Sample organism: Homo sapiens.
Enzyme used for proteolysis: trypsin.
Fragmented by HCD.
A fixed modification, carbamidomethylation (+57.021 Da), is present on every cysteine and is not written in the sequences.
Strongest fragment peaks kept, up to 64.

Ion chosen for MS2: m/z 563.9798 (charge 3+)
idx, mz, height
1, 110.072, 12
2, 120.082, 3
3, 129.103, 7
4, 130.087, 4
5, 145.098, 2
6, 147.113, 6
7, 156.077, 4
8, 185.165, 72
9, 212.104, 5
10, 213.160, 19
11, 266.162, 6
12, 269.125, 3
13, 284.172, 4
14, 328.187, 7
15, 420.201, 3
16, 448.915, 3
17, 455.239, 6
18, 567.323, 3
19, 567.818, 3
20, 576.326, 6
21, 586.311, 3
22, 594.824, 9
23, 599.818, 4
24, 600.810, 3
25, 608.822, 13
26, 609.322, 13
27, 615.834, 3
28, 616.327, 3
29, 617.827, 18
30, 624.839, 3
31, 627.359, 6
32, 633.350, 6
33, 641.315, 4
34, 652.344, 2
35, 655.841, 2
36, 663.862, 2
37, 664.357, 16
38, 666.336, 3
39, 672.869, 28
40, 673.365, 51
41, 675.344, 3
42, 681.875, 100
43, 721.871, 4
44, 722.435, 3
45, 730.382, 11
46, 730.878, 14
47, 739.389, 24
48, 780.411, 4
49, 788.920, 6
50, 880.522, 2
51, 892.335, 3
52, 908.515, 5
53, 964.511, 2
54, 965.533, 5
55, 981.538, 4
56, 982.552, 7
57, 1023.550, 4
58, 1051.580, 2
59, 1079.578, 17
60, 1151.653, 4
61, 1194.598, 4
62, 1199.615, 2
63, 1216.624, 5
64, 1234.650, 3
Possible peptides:
#1 IVDPNGLARLWGNHK (confident)
Modifications: none
Elemental formula: C76H120N24O20
Monoisotopic mass: 1688.9111 Da
Error: +3.8 ppm
Explained intensity: 64%
From protein: Transcription factor ETV6 (ETV6, P41212)
Protein positions: 370-384
Taxon: Homo sapiens
Neutral mass: 1688.918 Da
Peak labels:
110.072	H immonium
129.103	y1-H2O
130.087	y1-NH3
147.113	y1
185.165	a2
212.104	PN internal
213.160	b2
266.162	y2-H2O
269.125	PNG internal
284.172	y2
328.187	b3
455.239	y4
567.818	y10-NH3(2+)
576.326	y10(2+)
624.839	y11-NH3(2+)
633.350	y11(2+)
641.315	y5
673.365	y12-NH3(2+)
681.875	y12(2+)
730.382	y13-H2O(2+)
730.878	y13-NH3(2+)
739.389	y13(2+)
788.920	y14(2+)
964.511	y8-NH3
981.538	y8
1151.653	y10